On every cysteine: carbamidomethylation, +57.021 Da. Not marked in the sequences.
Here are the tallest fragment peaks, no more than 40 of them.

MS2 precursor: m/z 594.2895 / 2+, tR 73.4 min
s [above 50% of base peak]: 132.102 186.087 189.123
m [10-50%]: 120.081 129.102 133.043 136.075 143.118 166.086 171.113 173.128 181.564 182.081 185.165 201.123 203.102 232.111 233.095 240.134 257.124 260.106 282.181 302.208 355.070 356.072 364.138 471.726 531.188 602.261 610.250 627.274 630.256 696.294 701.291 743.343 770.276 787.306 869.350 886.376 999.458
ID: ANAPDSACVIGL [99%]
Calculated monoisotopic mass: 1186.5652 Da
Intensity explained: 59%
Backbone bonds with an ion: 7 of 11
Source protein: ATP-dependent 6-phosphofructokinase, liver type (PFKL, P17858)
Species: Homo sapiens
Peak annotations: y1 +L at 132.102; y2 +G at 189.123; y3 +I at 302.208; b2 +AN at 186.087; b3 +A at 257.124; b7 at 627.274; b8 +C at 787.306; b9 +V at 886.376; b10 +I at 999.458; y2-H2O at 171.113; b7-NH3 at 610.250; b8-NH3 at 770.276; b9-NH3 at 869.350; internal CV-CO at 232.111; internal CV at 260.106; internal PDSAC at 531.188; internal PDSACV at 630.256; imm. C(cam) at 133.043

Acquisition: Derived from Homo sapiens. The digesting enzyme was chymotrypsin. Acquired on Orbitrap Eclipse with HCD.